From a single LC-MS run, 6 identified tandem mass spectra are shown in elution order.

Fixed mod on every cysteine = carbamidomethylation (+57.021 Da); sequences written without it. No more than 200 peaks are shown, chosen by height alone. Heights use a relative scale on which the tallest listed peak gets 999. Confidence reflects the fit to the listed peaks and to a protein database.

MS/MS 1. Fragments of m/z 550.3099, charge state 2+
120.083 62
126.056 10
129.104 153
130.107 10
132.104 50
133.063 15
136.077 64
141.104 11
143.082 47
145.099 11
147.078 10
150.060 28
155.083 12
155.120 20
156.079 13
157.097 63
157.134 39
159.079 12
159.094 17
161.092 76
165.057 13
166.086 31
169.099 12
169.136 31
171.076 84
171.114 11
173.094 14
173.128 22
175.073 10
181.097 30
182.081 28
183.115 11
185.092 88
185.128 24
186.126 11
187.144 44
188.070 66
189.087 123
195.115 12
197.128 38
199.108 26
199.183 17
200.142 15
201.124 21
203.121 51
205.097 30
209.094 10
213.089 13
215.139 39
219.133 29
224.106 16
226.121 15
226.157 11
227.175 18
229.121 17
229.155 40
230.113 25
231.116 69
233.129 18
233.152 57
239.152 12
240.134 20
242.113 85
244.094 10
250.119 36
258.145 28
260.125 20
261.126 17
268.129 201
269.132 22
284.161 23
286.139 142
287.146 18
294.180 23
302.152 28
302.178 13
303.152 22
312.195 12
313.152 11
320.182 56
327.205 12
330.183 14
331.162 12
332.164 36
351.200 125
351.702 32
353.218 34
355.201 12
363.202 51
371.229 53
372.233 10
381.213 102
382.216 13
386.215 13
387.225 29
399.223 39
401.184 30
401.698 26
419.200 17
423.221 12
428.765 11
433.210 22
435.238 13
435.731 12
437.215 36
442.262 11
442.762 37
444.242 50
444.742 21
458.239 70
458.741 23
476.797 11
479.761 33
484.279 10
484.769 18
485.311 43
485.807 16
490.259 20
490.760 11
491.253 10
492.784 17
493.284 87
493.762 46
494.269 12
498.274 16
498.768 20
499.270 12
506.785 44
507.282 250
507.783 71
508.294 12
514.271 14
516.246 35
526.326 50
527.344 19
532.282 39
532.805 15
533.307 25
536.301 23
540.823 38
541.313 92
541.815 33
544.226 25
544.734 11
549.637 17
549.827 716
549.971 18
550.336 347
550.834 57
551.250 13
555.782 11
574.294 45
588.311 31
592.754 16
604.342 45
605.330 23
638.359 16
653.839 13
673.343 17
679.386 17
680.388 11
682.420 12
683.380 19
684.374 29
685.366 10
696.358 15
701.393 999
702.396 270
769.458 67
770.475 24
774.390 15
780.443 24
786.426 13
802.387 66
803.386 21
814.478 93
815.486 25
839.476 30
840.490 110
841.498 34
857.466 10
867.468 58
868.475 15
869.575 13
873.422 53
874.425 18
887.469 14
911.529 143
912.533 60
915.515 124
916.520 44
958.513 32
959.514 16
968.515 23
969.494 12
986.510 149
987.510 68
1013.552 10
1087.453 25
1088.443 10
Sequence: SPTLPAARSSL
How sure: 0.99
PTMs: none
Share of listed intensity explained: 29%
Measured neutral mass: 1098.605 Da
Residues the ladder does not order: S1-P2, A7-S9
Explained peaks: 132.10 is y1, 219.13 is y2, 533.31 is y5, 604.34 is y6, 701.39 is y7, 351.20 is y7^2+, 814.48 is y8, 185.09 is b2, 286.14 is b3, 399.22 is b4, 968.52 is b10, 201.12 is y2-18, 683.38 is y7-18, 684.37 is y7-17, 498.27 is y10-17^2+, 268.13 is b3-18, 381.21 is b4-18, 157.10 is a2, 258.15 is a3, 371.23 is a4, 240.13 is PAA internal, 353.22 is LPAA internal, 386.22 is AARS internal, 269.13 is b3-18 isotope, 287.15 is b3 isotope, 351.70 is y7^2+ isotope, 372.23 is a4 isotope, 382.22 is b4-18 isotope, 702.40 is y7 isotope, 815.49 is y8 isotope

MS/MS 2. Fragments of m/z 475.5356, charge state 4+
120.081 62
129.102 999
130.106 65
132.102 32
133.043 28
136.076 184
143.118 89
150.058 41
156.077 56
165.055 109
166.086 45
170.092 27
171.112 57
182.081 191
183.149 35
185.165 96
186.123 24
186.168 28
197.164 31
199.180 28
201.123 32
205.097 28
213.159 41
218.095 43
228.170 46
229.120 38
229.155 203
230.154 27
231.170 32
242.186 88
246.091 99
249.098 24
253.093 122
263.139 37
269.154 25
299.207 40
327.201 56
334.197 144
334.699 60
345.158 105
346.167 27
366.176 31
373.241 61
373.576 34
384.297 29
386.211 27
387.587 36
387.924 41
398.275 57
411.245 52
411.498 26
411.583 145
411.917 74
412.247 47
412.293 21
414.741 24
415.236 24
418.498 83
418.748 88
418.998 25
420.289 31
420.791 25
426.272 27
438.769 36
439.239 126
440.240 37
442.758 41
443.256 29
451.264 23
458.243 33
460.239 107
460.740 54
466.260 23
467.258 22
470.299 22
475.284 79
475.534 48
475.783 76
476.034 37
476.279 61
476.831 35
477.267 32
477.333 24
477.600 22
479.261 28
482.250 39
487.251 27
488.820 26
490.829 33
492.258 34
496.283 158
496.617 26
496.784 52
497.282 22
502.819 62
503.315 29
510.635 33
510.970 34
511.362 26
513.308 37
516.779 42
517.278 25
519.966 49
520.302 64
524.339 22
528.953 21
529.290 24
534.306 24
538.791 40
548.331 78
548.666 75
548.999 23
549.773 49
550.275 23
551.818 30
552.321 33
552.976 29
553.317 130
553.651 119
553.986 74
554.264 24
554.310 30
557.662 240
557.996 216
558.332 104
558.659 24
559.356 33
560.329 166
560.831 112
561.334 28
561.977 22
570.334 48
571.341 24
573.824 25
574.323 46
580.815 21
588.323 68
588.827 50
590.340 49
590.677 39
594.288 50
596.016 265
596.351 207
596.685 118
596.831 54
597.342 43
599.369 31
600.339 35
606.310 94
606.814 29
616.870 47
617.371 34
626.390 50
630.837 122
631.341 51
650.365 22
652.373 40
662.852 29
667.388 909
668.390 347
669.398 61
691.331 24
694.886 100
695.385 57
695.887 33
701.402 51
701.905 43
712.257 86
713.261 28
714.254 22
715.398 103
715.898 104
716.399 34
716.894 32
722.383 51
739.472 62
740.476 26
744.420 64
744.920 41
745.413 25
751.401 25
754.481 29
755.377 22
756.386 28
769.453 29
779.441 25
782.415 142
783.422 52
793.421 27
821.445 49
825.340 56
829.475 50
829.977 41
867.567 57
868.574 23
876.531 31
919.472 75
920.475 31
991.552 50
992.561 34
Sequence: IKGIVKDIIHDPGRGAPL
How sure: 0.99
PTMs: none
Share of listed intensity explained: 45%
Measured neutral mass: 1898.113 Da
Residues the ladder does not order: G13-A16
Explained peaks: 132.10 is y1, 229.16 is y2, 570.33 is y6, 667.39 is y7, 334.20 is y7^2+, 782.42 is y8, 919.47 is y9, 460.24 is y9^2+, 516.78 is y10^2+, 630.84 is y12^2+, 694.89 is y13^2+, 744.42 is y14^2+, 534.31 is y15^3+, 829.48 is y16^2+, 553.32 is y16^3+, 596.02 is y17^3+, 242.19 is b2, 299.21 is b3, 412.29 is b4, 511.36 is b5, 754.48 is b7, 867.57 is b8, 490.83 is b9^2+, 559.36 is b10^2+, 373.24 is b10^3+, 616.87 is b11^2+, 411.58 is b11^3+, 557.66 is b16^3+, 496.28 is y5-17, 650.37 is y7-17, 384.30 is a4, 475.53 is precursor^4+, 366.18 is IHD internal, 398.28 is KGIV internal, 439.24 is PGRGA internal, 470.30 is KDII internal, 479.26 is DIIH internal, 334.70 is y7^2+ isotope, 373.58 is b10^3+ isotope, 411.92 is b11^3+ isotope, 440.24 is PGRGA internal isotope, 460.74 is y9^2+ isotope, 475.78 is precursor^4+ isotope, 476.03 is precursor^4+ 2nd isotope, 497.28 is y5-17 isotope, 517.28 is y10^2+ isotope, 553.65 is y16^3+ isotope, 553.99 is y16^3+ 2nd isotope, 558.00 is b16^3+ isotope, 558.33 is b16^3+ 2nd isotope, 571.34 is y6 isotope, 596.35 is y17^3+ isotope, 596.69 is y17^3+ 2nd isotope, 617.37 is b11^2+ isotope, 631.34 is y12^2+ isotope, 668.39 is y7 isotope, 669.40 is y7 2nd isotope, 695.39 is y13^2+ isotope, 695.89 is y13^2+ 2nd isotope, 744.92 is y14^2+ isotope, 783.42 is y8 isotope, 829.98 is y16^2+ isotope, 868.57 is b8 isotope, 920.48 is y9 isotope

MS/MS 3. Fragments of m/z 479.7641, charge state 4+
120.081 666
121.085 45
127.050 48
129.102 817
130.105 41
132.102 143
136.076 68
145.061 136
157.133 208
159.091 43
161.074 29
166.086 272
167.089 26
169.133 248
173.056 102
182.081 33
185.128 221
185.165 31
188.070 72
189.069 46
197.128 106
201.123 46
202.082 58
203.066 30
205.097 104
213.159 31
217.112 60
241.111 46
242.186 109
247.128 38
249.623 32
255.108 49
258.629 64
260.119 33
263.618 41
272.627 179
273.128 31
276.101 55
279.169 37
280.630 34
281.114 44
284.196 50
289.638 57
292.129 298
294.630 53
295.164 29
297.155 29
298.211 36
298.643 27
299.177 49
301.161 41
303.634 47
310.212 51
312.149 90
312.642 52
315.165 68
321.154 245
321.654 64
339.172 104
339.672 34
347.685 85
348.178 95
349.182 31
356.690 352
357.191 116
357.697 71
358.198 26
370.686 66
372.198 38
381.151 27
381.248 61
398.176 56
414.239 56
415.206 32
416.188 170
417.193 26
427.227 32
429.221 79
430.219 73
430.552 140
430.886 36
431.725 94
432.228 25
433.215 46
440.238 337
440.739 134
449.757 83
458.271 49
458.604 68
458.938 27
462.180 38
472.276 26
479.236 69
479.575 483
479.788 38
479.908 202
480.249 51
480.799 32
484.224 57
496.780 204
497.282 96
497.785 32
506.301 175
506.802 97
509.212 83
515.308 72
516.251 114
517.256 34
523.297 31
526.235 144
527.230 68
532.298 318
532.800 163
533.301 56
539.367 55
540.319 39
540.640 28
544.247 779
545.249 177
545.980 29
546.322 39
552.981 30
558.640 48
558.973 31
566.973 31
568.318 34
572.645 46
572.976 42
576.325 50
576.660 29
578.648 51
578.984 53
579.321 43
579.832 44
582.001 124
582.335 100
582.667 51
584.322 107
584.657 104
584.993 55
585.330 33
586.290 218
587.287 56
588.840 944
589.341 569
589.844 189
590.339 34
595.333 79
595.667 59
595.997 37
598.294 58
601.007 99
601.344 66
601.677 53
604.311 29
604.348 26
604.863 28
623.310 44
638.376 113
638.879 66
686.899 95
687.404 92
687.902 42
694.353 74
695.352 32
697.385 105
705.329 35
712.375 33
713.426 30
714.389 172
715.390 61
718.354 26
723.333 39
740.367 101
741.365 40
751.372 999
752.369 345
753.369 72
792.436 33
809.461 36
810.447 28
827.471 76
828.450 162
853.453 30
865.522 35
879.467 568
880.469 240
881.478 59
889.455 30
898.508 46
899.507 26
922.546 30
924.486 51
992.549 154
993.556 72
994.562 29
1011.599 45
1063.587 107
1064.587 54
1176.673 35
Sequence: DGSRQPVLAIKGARVSDF
How sure: 0.98
PTMs: none
Share of listed intensity explained: 62%
Measured neutral mass: 1915.027 Da
Residues the ladder does not order: S3-R4, R14-S16
Explained peaks: 166.09 is y1, 281.11 is y2, 623.31 is y5, 694.35 is y6, 751.37 is y7, 879.47 is y8, 440.24 is y8^2+, 992.55 is y9, 496.78 is y9^2+, 1063.59 is y10, 532.30 is y10^2+, 1176.67 is y11, 588.84 is y11^2+, 638.38 is y12^2+, 686.90 is y13^2+, 458.27 is y13^3+, 582.00 is y16^3+, 601.01 is y17^3+, 173.06 is b2, 416.19 is b4, 544.25 is b5, 272.63 is b5^2+, 321.15 is b6^2+, 740.37 is b7, 370.69 is b7^2+, 853.45 is b8, 427.23 is b8^2+, 924.49 is b9, 545.98 is b16^3+, 584.32 is b17^3+, 431.73 is y8-17^2+, 523.30 is y10-18^2+, 579.83 is y11-18^2+, 398.18 is b4-18, 526.24 is b5-18, 263.62 is b5-18^2+, 312.15 is b6-18^2+, 312.64 is b6-17^2+, 723.33 is b7-17, 809.46 is b16-18^2+, 145.06 is a2, 516.25 is a5, 712.38 is a7, 157.13 is LA-28 internal, 169.13 is PV-28 internal, 185.13 is LA internal, 185.17 is VL-28 internal, 197.13 is PV internal, 203.07 is SD internal, 213.16 is VL internal, 242.19 is IK internal, 284.20 is VLA internal, 298.21 is LAI internal, 301.16 is GSR internal, 310.21 is PVL internal, 372.20 is SRQ internal, 381.25 is PVLA internal, 429.22 is GSRQ internal, 120.08 is imm F, 121.09 is imm F isotope, 167.09 is y1 isotope, 273.13 is b5^2+ isotope, 321.65 is b6^2+ isotope, 417.19 is b4 isotope, 432.23 is y8-17^2+ isotope, 440.74 is y8^2+ isotope, 458.60 is y13^3+ isotope, 458.94 is y13^3+ 2nd isotope, 497.28 is y9^2+ isotope, 497.79 is y9^2+ 2nd isotope, 517.26 is a5 isotope, 532.80 is y10^2+ isotope, 533.30 is y10^2+ 2nd isotope, 545.25 is b5 isotope, 582.34 is y16^3+ isotope, 582.67 is y16^3+ 2nd isotope, 584.66 is b17^3+ isotope, 584.99 is b17^3+ 2nd isotope, 585.33 is b17^3+ 3rd isotope, 589.34 is y11^2+ isotope, 589.84 is y11^2+ 2nd isotope, 601.34 is y17^3+ isotope, 601.68 is y17^3+ 2nd isotope, 638.88 is y12^2+ isotope, 687.40 is y13^2+ isotope, 687.90 is y13^2+ 2nd isotope, 695.35 is y6 isotope, 741.37 is b7 isotope, 752.37 is y7 isotope, 753.37 is y7 2nd isotope, 880.47 is y8 isotope, 881.48 is y8 2nd isotope, 993.56 is y9 isotope, 994.56 is y9 2nd isotope, 1064.59 is y10 isotope

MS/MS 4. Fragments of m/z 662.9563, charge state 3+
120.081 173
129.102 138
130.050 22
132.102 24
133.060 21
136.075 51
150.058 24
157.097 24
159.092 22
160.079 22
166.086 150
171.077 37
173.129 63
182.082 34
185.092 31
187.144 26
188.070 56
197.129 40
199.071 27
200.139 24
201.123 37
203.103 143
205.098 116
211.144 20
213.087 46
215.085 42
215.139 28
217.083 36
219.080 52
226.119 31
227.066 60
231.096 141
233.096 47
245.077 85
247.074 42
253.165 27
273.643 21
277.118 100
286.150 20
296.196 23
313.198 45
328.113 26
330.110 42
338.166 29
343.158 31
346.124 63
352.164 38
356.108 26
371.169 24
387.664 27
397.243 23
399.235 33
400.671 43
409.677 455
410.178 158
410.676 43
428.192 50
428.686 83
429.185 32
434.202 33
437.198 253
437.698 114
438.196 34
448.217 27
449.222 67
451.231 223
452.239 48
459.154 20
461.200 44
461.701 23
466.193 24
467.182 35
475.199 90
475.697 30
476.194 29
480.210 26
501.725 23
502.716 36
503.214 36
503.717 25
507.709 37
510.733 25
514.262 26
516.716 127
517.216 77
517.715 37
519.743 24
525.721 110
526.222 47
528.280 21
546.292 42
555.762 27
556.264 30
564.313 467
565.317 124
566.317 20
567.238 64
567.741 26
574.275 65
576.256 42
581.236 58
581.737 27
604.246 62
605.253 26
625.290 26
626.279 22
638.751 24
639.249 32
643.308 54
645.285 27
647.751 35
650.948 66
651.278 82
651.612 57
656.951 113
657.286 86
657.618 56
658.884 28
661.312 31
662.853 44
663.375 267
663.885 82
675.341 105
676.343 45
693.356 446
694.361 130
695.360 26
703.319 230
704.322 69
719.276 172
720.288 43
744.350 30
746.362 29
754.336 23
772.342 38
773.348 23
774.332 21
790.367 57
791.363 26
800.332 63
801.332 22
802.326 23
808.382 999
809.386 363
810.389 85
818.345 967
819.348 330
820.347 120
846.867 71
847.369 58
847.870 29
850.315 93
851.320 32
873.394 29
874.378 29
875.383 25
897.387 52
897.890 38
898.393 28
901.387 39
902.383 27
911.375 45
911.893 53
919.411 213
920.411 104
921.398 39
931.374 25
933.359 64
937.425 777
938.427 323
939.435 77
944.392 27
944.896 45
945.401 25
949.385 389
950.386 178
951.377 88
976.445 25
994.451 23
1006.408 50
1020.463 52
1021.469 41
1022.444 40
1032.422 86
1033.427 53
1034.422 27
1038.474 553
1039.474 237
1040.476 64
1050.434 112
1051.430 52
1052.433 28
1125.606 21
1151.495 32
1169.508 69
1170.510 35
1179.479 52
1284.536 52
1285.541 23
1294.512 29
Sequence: VGRCTEDMTEDELREF
How sure: 0.99
PTMs: only the fixed ones
Share of listed intensity explained: 75%
Measured neutral mass: 1985.847 Da
Residues the ladder does not order: C4-T5
Explained peaks: 166.09 is y1, 451.23 is y3, 226.12 is y3^2+, 564.31 is y4, 693.36 is y5, 808.38 is y6, 937.43 is y7, 1038.47 is y8, 519.74 is y8^2+, 1169.51 is y9, 1284.54 is y10, 944.39 is y15^2+, 157.10 is b2, 313.20 is b3, 574.28 is b5, 703.32 is b6, 352.16 is b6^2+, 818.35 is b7, 409.68 is b7^2+, 949.39 is b8, 475.20 is b8^2+, 1050.43 is b9, 525.72 is b9^2+, 1179.48 is b10, 1294.51 is b11, 647.75 is b11^2+, 846.87 is b14^2+, 277.12 is y2-18, 434.20 is y3-17, 675.34 is y5-18, 790.37 is y6-18, 919.41 is y7-18, 1020.46 is y8-18, 510.73 is y8-18^2+, 1151.50 is y9-18, 576.26 is y9-18^2+, 556.26 is b5-18, 343.16 is b6-18^2+, 800.33 is b7-18, 400.67 is b7-18^2+, 931.37 is b8-18, 466.19 is b8-18^2+, 1032.42 is b9-18, 516.72 is b9-18^2+, 581.24 is b10-18^2+, 638.75 is b11-18^2+, 129.10 is a2, 921.40 is a8, 1022.44 is a9, 656.95 is precursor-18^3+, 203.10 is TE-28 internal, 213.09 is TE-18 internal, 215.09 is MT-18 internal, 217.08 is ED-28 internal, 219.08 is DM-28 internal, 227.07 is ED-18 internal, 231.10 is TE internal, 233.10 is MT internal, 245.08 is ED internal, 247.07 is DM internal, 286.15 is RE internal, 328.11 is TED-18 internal, 346.12 is TED internal, 399.24 is ELR internal, 514.26 is DELR internal, 528.28 is ELRE internal, 120.08 is imm F, 410.18 is b7^2+ isotope, 410.68 is b7^2+ 2nd isotope, 475.70 is b8^2+ isotope, 517.22 is b9-18^2+ isotope, 517.72 is b9-18^2+ 2nd isotope, 526.22 is b9^2+ isotope, 565.32 is y4 isotope, 566.32 is y4 2nd isotope, 581.74 is b10-18^2+ isotope, 639.25 is b11-18^2+ isotope, 657.29 is precursor-18^3+ isotope, 657.62 is precursor-18^3+ 2nd isotope, 676.34 is y5-18 isotope, 694.36 is y5 isotope, 695.36 is y5 2nd isotope, 704.32 is b6 isotope, 801.33 is b7-18 isotope, 809.39 is y6 isotope, 810.39 is y6 2nd isotope, 819.35 is b7 isotope, 820.35 is b7 2nd isotope, 847.37 is b14^2+ isotope, 847.87 is b14^2+ 2nd isotope, 920.41 is y7-18 isotope, 938.43 is y7 isotope, 939.44 is y7 2nd isotope, 944.90 is y15^2+ isotope, 945.40 is y15^2+ 2nd isotope, 950.39 is b8 isotope, 1021.47 is y8-18 isotope, 1033.43 is b9-18 isotope, 1034.42 is b9-18 2nd isotope, 1039.47 is y8 isotope, 1040.48 is y8 2nd isotope, 1051.43 is b9 isotope, 1052.43 is b9 2nd isotope, 1170.51 is y9 isotope, 1285.54 is y10 isotope

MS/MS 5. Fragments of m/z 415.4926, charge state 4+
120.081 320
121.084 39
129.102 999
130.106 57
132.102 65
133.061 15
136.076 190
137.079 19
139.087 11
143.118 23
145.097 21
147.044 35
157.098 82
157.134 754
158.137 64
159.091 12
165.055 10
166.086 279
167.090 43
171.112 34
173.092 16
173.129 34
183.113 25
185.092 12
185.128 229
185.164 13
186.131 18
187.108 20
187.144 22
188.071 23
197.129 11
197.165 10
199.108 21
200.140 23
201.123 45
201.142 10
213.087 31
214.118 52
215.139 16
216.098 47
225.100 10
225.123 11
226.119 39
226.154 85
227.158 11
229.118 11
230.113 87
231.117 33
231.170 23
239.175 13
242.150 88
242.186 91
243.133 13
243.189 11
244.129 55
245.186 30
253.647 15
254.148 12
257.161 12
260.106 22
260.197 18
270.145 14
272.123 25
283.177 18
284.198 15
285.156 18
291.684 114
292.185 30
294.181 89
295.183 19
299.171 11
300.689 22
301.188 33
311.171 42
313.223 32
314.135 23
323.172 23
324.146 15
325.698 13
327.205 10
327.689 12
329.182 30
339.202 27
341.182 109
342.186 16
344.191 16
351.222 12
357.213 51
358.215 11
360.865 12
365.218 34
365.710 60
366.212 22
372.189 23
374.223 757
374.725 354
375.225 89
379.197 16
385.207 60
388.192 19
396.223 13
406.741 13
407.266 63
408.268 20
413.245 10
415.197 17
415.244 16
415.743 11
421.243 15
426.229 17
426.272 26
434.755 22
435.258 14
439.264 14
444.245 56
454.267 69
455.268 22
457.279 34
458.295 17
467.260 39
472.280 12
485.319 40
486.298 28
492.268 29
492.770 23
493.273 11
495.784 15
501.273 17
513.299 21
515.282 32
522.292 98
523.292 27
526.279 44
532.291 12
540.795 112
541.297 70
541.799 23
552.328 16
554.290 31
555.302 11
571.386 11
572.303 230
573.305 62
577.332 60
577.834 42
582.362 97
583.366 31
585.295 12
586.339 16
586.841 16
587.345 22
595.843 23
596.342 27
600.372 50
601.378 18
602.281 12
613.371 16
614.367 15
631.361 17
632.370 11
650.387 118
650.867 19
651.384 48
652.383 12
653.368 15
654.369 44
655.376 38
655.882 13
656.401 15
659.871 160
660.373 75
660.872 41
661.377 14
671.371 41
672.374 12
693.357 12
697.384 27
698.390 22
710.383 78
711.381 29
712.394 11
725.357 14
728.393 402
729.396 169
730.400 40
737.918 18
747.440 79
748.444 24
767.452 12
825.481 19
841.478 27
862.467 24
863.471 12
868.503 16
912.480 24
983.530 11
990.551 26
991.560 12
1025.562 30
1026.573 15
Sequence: ALGVGASIKDPKDLKF
How sure: 0.99
PTMs: none
Share of listed intensity explained: 61%
Measured neutral mass: 1657.941 Da
Residues the ladder does not order: A1-L2
Explained peaks: 166.09 is y1, 294.18 is y2, 407.27 is y3, 522.29 is y4, 650.39 is y5, 325.70 is y5^2+, 747.44 is y6, 374.22 is y6^2+, 862.47 is y7, 495.78 is y8^2+, 552.33 is y9^2+, 595.84 is y10^2+, 631.36 is y11^2+, 421.24 is y11^3+, 659.87 is y12^2+, 737.92 is y14^2+, 185.13 is b2, 242.15 is b3, 365.22 is y6-18^2+, 365.71 is y6-17^2+, 586.84 is y10-18^2+, 650.87 is y12-18^2+, 157.13 is a2, 129.10 is GV-28 internal, 143.12 is LG-28 internal, 157.10 is GV internal, 171.11 is LG internal, 173.13 is SI-28 internal, 183.11 is SI-18 internal, 185.09 is DP-28 internal, 201.12 is SI internal, 213.09 is DP internal, 214.12 is GVG internal, 216.10 is GAS internal, 226.15 is PK internal, 229.12 is DL internal, 242.19 is IK internal, 244.13 is KD internal, 285.16 is GVGA internal, 327.21 is LGVG internal, 329.18 is GASI internal, 341.18 is KDP internal, 357.21 is IKD internal, 444.25 is SIKD internal, 454.27 is IKDP internal, 582.36 is PKDLK internal, 120.08 is imm F, 121.08 is imm F isotope, 130.11 is GV-28 internal isotope, 158.14 is a2 isotope, 167.09 is y1 isotope, 186.13 is b2 isotope, 227.16 is PK internal isotope, 243.19 is IK internal isotope, 295.18 is y2 isotope, 342.19 is KDP internal isotope, 358.22 is IKD internal isotope, 366.21 is y6-17^2+ isotope, 374.73 is y6^2+ isotope, 375.23 is y6^2+ 2nd isotope, 408.27 is y3 isotope, 455.27 is IKDP internal isotope, 523.29 is y4 isotope, 583.37 is PKDLK internal isotope, 587.35 is y10-18^2+ isotope, 596.34 is y10^2+ isotope, 660.37 is y12^2+ isotope, 660.87 is y12^2+ 2nd isotope, 661.38 is y12^2+ 3rd isotope, 748.44 is y6 isotope, 863.47 is y7 isotope

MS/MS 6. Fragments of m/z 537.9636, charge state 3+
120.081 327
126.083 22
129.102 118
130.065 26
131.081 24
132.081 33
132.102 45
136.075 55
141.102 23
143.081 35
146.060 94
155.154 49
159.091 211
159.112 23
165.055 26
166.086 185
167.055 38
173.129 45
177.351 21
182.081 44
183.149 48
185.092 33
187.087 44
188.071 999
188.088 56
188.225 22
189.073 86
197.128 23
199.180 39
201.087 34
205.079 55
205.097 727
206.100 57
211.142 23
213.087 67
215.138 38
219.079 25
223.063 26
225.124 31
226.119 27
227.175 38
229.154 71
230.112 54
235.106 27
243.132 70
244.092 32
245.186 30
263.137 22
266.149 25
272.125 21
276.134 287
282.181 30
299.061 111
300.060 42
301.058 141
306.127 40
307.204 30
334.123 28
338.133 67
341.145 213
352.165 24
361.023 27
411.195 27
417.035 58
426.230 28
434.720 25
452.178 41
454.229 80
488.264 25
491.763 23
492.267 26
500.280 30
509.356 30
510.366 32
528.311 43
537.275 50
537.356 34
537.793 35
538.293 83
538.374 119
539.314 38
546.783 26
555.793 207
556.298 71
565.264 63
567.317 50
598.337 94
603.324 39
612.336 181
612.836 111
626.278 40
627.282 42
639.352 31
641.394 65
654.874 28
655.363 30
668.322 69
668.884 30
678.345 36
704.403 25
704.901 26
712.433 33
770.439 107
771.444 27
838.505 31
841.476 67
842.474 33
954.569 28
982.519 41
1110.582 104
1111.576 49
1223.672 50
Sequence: KKAAELEPDQLLAW
How sure: 0.99
PTMs: none
Share of listed intensity explained: 38%
Measured neutral mass: 1610.869 Da
Residues the ladder does not order: A3-E5, P8-D9
Explained peaks: 205.10 is y1, 276.13 is y2, 129.10 is b2^2+, 528.31 is b5, 641.39 is b6, 770.44 is b7, 982.52 is b9, 491.76 is b9^2+, 1110.58 is b10, 555.79 is b10^2+, 1223.67 is b11, 612.34 is b11^2+, 668.88 is b12^2+, 704.40 is b13^2+, 187.09 is y1-18, 546.78 is b10-18^2+, 603.32 is b11-18^2+, 272.13 is AAE internal, 341.15 is PDQ internal, 454.23 is PDQL internal, 567.32 is PDQLL internal, 159.09 is imm W, 206.10 is y1 isotope, 492.27 is b9^2+ isotope, 556.30 is b10^2+ isotope, 612.84 is b11^2+ isotope, 704.90 is b13^2+ isotope, 771.44 is b7 isotope, 1111.58 is b10 isotope

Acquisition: Species: Homo sapiens. Anti-HA immunoprecipitation from HEK 293T cells; S-trap digestion with chymotrypsin, reduction and alkylation, Oasis HLB cleanup; nanoAcquity nanoLC on Q Exactive Plus, DDA Top10; Proteome Discoverer search for arginine methylation. The digesting enzyme was chymotrypsin. The fragmentation method was HCD.